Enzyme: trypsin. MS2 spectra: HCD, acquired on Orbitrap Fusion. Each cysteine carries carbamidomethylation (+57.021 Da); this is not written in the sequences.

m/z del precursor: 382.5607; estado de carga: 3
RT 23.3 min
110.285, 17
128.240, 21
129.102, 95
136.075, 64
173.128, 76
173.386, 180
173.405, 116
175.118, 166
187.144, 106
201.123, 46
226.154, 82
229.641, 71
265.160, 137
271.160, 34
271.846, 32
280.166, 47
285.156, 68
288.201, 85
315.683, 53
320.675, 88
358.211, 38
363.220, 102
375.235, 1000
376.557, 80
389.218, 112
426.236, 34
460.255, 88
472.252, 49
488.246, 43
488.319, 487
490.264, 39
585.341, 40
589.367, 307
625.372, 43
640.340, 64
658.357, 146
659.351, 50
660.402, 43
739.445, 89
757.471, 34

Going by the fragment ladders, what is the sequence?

The precursor has m/z 382.5607 and charge 3+, which gives a neutral mass of 1144.660 Da.

y ladder from the C-terminus, baseline water + proton = 19.018:
y1 175.118: +156.100 = R
y2 288.201: +113.083 = L/I
y3 375.235: +87.034 = S
y4 488.319: +113.084 = L/I
y5 589.367: +101.048 = T
y6 660.402: +71.035 = A
Beyond the last y ion, up to the whole peptide (MH+): 485.27 = an unresolved gap

The b ladder begins at 1.007 (a proton) and is read from the N-terminus:
b2 226.154: +225.147 = possibly K + P
b3 389.218: +163.064 = Y
b 658.357: +269.139 = an unresolved gap

Across the two ladders, b 389.218 to the complement of y 660.402: 97.05 = P

From these steps alone: {225.147}YPATLSLR. Leu and Ile weigh the same, so both are written L.

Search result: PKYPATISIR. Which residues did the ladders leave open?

225.147: PK, 225.148 by calculation
Peptide mass: 1144.660 Da (calculated).

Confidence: confident, 99%
Fragment assignments: imm. Y (136.075), internal IS-28 (173.128), y1 (175.118), internal IS (201.123), b2 (226.154), y2 (288.201), b6-18^2+ (320.675), y3-17 (358.211), y3 (375.235), parent-18^3+ (376.557), b3 (389.218), internal KYPA (460.255), y4 (488.319), y5 (589.367), b6-18 (640.340), b6 (658.357), y6 (660.402), y7-18 (739.445)